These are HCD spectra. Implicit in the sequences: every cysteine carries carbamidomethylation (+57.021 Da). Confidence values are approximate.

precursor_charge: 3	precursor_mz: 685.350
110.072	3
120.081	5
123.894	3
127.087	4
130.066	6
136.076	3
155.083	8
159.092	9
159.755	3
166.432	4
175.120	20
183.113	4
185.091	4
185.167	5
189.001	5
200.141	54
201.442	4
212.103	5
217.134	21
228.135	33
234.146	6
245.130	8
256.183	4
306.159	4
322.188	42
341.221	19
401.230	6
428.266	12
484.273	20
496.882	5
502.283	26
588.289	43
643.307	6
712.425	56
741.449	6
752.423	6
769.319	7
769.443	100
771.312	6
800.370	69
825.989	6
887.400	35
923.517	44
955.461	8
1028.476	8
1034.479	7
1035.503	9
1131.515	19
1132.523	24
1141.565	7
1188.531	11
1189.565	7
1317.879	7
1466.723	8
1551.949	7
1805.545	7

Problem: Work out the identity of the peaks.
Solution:
* 110.072 = Imm-H
* 120.081 = Imm-F
* 127.087 = int(GP-CO)
* 155.083 = int(GP)
* 175.120 = y1
* 185.091 = int(SP)
* 212.103 = int(GPG)
* 217.134 = int(PF-CO)
* 245.130 = int(PF)
* 322.188 = y2
* 401.230 = b3
* 484.273 = b4-H2O
* 502.283 = b4
* 588.289 = y4
* 643.307 = y11++
* 712.425 = b6
* 741.449 = a7
* 752.423 = b7-NH3
* 769.443 = b7
* 800.370 = y6
* 887.400 = y7
* 923.517 = b9
* 1034.479 = y8
* 1131.515 = y9
* 1132.523 = y9 13C
* 1188.531 = y10
* 1466.723 = b14

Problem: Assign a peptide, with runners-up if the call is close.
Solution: RMLTPLGPGPFSPDHEFR - confident

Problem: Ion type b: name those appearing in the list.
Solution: b3, b4, b6, b7, b9 and b14.